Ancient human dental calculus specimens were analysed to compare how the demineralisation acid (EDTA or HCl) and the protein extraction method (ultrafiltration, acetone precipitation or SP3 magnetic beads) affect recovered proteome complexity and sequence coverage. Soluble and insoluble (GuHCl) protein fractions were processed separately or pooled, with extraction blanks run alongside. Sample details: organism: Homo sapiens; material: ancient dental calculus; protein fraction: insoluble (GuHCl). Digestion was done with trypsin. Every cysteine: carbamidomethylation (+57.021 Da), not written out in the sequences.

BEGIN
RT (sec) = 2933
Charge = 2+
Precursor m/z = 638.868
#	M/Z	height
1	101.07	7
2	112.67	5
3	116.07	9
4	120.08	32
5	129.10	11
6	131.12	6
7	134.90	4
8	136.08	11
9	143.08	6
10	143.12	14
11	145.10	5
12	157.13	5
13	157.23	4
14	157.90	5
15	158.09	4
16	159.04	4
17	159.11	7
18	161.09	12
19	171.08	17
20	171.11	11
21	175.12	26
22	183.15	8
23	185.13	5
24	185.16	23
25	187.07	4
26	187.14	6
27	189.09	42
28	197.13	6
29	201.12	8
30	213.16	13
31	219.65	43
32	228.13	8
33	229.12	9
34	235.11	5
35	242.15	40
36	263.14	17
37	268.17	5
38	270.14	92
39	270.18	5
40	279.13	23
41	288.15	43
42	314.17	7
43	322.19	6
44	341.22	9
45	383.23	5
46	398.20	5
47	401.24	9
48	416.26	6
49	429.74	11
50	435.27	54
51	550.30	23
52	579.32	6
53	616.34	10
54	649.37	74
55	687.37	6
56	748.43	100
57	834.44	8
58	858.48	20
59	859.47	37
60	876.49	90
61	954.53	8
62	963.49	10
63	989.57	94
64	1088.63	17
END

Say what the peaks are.
- 175.12: y1 +R
- 322.19: y2 +F
- 435.27: y3 +L
- 550.30: y4 +D
- 649.37: y5 +V
- 748.43: y6 +V
- 876.49: y7 +Q
- 989.57: y8 +L
- 1088.63: y9 +V
- 189.09: b2 +TS
- 288.15: b3 +V
- 401.24: b4 +L
- 158.09: y1-NH3
- 858.48: y7-H2O
- 859.47: y7-NH3
- 429.74: y7-H2O++
- 171.08: b2-H2O
- 270.14: b3-H2O
- 383.23: b4-H2O
- 161.09: a2
- 185.16: int. VL-CO
- 201.12: int. DL-CO
- 213.16: int. VL
- 228.13: int. QV
- 229.12: int. DL
- 242.15: int. LQ
- 314.17: int. VVD
- 341.22: int. VLQ
- 101.07: Q immonium
- 120.08: F immonium

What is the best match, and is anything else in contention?
TSVLQVVDLFR, very strong, 99%